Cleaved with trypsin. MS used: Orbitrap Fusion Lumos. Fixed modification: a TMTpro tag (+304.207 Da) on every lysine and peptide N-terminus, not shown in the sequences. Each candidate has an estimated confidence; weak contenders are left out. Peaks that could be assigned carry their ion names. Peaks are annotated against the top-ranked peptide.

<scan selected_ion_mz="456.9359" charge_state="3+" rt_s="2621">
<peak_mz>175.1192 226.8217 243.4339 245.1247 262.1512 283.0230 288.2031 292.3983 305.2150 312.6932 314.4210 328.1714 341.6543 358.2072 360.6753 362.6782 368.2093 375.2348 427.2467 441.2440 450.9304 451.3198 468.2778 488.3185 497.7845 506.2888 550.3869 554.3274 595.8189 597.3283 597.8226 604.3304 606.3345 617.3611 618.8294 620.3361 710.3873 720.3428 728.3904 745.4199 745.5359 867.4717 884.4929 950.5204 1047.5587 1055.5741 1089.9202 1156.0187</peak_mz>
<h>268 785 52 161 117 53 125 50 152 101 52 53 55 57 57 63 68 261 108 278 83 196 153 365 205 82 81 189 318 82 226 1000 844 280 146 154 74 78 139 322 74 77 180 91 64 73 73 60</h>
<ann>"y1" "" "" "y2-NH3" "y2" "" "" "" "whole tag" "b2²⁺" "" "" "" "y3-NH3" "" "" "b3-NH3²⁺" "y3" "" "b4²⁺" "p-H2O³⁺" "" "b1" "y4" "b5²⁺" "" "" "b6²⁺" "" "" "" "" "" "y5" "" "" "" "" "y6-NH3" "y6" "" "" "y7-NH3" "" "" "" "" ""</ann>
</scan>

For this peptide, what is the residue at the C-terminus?
Arginine, R.

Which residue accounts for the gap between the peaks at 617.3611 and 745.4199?
The gap comes to 128.0588. The residue that fits is glutamine (Q), residue mass 128.0586.

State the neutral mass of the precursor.
Subtract 1.00728 from the m/z and multiply the result by 3: 1367.786 Da.

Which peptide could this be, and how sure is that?
YRQELLSR
Confidence: 99%
Alternatives: none close

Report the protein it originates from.
7-methyl-GTP pyrophosphatase (Bd2448, Q6MKE8), residues 14 to 21.

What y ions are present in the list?
y1, y2, y3, y4, y5 and y6.

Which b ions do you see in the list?
b1, b2, b4, b5 and b6.